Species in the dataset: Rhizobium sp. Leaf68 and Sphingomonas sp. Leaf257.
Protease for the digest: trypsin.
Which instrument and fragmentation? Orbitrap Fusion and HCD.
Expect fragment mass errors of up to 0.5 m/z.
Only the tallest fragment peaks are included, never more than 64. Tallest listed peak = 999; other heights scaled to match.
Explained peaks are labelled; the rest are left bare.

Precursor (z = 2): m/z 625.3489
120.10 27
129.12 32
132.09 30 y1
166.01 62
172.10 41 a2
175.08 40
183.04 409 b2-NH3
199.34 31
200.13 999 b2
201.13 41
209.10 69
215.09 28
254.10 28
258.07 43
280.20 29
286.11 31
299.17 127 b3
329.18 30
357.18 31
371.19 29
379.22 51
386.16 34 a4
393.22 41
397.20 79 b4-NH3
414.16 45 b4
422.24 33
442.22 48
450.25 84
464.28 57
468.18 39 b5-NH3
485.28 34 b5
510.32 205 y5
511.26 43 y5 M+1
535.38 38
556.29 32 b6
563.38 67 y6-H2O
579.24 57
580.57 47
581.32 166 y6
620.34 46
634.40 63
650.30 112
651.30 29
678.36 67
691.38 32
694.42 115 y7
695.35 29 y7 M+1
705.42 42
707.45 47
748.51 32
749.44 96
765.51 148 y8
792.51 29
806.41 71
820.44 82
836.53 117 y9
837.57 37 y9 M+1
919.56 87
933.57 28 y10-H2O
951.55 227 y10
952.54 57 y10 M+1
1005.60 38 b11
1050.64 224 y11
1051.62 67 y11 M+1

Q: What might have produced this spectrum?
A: AQVDAALAHAGLI (confidence 0.99)

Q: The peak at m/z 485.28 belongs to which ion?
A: The annotation at m/z 485.28 is b5, which stands for the first 5 residues (AQVDA), charge 1+.

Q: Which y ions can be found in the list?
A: y1, y5, y6, y7, y8, y9, y10 and y11.

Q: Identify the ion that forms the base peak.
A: Ion: b2. m/z: 200.13. Corresponds to the first 2 residues (AQ), charge 1+.

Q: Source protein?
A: 4-hydroxy-tetrahydrodipicolinate synthase (dapA, A0A7Y7QUM4, Sphingomonas sanguinis), residues 287 to 299.